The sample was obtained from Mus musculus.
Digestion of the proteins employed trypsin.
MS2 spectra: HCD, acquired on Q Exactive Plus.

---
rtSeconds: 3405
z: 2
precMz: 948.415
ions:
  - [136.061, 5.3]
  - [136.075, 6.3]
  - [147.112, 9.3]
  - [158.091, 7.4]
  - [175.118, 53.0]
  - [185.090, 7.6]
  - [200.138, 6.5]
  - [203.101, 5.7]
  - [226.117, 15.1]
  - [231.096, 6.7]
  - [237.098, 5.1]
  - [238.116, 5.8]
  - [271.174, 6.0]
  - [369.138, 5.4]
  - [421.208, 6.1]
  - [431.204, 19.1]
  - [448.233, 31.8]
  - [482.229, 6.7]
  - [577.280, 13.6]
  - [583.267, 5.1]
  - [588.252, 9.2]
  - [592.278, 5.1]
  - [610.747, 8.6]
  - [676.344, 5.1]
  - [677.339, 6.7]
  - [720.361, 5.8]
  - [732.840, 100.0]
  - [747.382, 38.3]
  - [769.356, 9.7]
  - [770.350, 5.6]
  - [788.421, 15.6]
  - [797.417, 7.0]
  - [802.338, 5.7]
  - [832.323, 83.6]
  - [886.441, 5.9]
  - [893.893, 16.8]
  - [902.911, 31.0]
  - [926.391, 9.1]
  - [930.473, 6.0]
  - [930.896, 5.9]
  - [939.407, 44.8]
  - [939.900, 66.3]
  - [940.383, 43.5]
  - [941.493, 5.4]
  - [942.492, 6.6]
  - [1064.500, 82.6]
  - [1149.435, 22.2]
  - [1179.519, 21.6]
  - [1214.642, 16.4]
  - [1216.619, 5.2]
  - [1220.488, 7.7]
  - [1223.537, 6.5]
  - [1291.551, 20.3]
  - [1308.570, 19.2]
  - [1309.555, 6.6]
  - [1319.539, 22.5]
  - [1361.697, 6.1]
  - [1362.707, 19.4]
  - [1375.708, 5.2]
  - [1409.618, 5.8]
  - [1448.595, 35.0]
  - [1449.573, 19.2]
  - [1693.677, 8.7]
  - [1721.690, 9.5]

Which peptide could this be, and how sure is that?
VGC(+57.02)DREDSTEAVEC(+57.02)LR
ID confidence: near certain, 99%

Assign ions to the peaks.
158.091 -> y1-NH3; 175.118 -> y1; 203.101 -> int TE-CO; 231.096 -> int TE; 271.174 -> y2-NH3; 431.204 -> y3-NH3; 448.233 -> y3; 577.280 -> y4; 588.252 -> b5; 610.747 -> b11^2+; 676.344 -> y5; 732.840 -> y12^2+; 747.382 -> y6; 832.323 -> b7; 939.407 -> precursor-H2O^2+; 939.900 -> precursor-NH3^2+; 1064.500 -> y9; 1149.435 -> b10; 1179.519 -> y10; 1220.488 -> b11; 1291.551 -> y11-NH3; 1308.570 -> y11; 1319.539 -> b12; 1448.595 -> b13; 1721.690 -> b15

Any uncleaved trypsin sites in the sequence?
Missed sites: 1, after R5.

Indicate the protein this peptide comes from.
Neuroligin-2 (Nlgn2, Q69ZK9), residues 315 to 330.

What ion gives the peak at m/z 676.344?
m/z 676.344 corresponds to y5, i.e. the last 5 residues (VECLR), charge 1+.

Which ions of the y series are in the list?
y1, y3, y4, y5, y6, y9, y10, y11 and y12.